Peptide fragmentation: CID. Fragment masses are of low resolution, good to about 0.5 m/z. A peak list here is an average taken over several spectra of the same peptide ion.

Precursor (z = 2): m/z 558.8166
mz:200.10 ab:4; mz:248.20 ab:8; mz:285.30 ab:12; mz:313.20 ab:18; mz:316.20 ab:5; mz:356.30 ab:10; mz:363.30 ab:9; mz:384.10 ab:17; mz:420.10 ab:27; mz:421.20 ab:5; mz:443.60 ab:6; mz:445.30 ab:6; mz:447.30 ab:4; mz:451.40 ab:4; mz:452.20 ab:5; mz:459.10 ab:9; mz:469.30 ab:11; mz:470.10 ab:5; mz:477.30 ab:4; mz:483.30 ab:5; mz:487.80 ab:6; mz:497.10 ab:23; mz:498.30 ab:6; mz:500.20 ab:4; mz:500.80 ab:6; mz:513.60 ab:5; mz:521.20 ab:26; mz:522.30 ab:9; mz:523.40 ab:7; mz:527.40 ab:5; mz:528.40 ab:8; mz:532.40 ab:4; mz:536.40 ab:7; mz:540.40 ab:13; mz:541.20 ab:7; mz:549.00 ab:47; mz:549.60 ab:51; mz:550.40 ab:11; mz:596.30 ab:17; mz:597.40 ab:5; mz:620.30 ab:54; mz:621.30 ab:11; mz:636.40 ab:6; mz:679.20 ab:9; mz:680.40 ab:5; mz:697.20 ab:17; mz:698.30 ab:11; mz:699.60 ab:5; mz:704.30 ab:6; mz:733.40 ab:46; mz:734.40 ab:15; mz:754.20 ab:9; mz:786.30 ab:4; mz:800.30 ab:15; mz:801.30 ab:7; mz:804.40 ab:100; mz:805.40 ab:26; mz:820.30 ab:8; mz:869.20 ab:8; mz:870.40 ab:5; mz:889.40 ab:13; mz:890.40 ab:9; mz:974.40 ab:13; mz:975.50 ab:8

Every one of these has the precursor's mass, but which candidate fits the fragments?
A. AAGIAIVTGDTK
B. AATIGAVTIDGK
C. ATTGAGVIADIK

A, i.e. AAGIAIVTGDTK. How many b and y ions does each candidate match? 19 for A, 4 for B and 3 for C.

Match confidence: very strong, 99%
Fragment assignments:
- b(3), 200.10
- y(2), 248.20
- b(4), 313.20
- a(5), 356.30
- y(3), 363.30
- b(5), 384.10
- y(4), 420.10
- y(4)+i, 421.20
- y(9)²⁺, 459.10
- y(10)²⁺, 487.80
- b(6), 497.10
- b(6)+i, 498.30
- y(5), 521.20
- y(5)+i, 522.30
- precursor-H2O²⁺, 549.60
- b(7), 596.30
- b(7)+i, 597.40
- y(6), 620.30
- y(6)+i, 621.30
- b(8)-H2O, 679.20
- b(8), 697.20
- y(7), 733.40
- y(7)+i, 734.40
- b(9), 754.20
- y(8)-H2O, 786.30
- y(8), 804.40
- y(8)+i, 805.40
- y(10), 974.40
- y(10)+i, 975.50